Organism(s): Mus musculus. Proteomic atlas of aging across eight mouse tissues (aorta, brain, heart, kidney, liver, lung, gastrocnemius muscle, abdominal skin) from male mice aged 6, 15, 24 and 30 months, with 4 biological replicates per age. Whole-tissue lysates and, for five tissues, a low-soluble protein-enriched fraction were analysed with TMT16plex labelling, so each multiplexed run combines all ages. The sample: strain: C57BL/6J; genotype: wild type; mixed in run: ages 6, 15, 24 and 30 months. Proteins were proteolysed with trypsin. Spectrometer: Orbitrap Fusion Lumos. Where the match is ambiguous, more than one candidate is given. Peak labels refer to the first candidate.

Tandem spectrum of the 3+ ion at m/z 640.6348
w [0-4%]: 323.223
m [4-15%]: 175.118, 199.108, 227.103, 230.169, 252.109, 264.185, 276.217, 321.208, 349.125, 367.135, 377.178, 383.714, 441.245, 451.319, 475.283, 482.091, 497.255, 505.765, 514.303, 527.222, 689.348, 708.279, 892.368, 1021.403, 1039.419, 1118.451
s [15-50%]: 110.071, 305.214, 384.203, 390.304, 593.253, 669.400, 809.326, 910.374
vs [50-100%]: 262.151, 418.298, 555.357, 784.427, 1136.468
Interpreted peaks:
  175.118 y1
  262.151 y2
  377.178 y3
  593.253 y5
  708.279 y6
  809.326 y7
  910.374 y8
  1039.419 y9
  1136.468 y10
  418.298 b1
  555.357 b2
  669.400 b3
  784.427 b4
  441.245 b5(2+)
  505.765 b6(2+)
  892.368 y8-H2O
  1021.403 y9-H2O
  1118.451 y10-H2O
  383.714 b4-H2O(2+)
  384.203 b4-NH3(2+)
  497.255 b6-NH3(2+)
  390.304 a1
  199.108 internal PE-CO
  227.103 internal PE
  252.109 internal HN
  367.135 internal HND
  110.071 immonium H
  305.214 cleaved tag
Call: [+304.2071]-IHNDPETTDSEDSR, 99%
Formula: C71[13C]7H123N21[15N]2O33 | Bond coverage: 12 of 13 | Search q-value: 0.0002 | Neutral mass: 1918.883 Da | Order not fixed by the main ion series: S10-E11